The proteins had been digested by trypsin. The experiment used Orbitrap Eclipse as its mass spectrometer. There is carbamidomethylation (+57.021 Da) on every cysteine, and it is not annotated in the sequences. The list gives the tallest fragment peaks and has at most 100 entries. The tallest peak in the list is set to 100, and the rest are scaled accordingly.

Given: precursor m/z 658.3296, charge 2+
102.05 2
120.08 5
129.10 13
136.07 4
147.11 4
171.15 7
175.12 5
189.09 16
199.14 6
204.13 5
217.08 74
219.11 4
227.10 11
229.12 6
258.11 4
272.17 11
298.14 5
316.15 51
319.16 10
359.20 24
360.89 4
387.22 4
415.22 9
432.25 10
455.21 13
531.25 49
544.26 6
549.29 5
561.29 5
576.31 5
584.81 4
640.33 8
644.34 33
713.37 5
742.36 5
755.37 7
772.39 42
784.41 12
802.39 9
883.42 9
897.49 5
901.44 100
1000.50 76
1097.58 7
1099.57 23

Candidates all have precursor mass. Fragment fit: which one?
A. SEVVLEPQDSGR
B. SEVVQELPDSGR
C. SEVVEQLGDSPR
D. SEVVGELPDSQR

C, namely SEVVEQLGDSPR. How many b and y ions does each candidate match? 7 for A, 9 for B, 13 for C and 7 for D.

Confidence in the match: 0.99
Peak annotations: immonium E (102.05); VV-CO internal (171.15); y1+ (175.12); a2+ (189.09); VV internal (199.14); b2+ (217.08); EV internal (229.12); EQ internal (258.11); y2+ (272.17); b3-H2O+ (298.14); b3+ (316.15); y3+ (359.20); a4+ (387.22); b4+ (415.22); y5+ (531.25); b5+ (544.26); y6+ (644.34); y7-NH3+ (755.37); y7+ (772.39); y8-H2O+ (883.42); y8+ (901.44); y9+ (1000.50); y10+ (1099.57)
Looks chimeric with: FAAEIAHNISSR, charge 2, m/z 658.34; its peaks: b2+ (219.11); y5+ (576.31); y6+ (713.37); y7+ (784.41); y8+ (897.49)